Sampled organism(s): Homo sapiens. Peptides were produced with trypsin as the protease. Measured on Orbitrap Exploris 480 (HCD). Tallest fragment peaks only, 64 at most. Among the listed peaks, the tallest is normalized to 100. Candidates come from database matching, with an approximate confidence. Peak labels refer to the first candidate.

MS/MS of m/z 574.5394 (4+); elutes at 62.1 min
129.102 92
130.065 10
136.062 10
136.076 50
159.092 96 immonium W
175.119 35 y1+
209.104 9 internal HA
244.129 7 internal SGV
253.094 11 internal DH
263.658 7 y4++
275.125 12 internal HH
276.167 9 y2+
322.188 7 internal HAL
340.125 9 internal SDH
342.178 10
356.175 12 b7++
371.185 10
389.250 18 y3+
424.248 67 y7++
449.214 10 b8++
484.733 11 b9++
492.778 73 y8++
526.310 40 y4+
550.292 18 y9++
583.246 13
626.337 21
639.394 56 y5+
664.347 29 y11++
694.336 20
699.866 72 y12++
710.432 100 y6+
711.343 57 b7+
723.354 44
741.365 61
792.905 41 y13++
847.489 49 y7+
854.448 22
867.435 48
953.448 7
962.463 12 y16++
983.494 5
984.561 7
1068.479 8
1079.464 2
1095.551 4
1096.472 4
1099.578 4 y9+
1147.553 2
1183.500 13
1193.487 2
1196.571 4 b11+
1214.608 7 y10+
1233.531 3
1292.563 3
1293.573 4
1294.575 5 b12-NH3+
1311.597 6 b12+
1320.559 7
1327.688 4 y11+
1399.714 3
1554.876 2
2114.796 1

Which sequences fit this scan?
KSGVSDHWALDDHHALHLTR
Probability correct: 0.99
Next best: none in contention

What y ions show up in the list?
y1, y2, y3, y4, y5, y6, y7, y8, y9, y10, y11, y12, y13 and y16.

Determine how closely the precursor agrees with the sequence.
The calculated value is m/z 574.5399, and the resulting error is -0.9 ppm.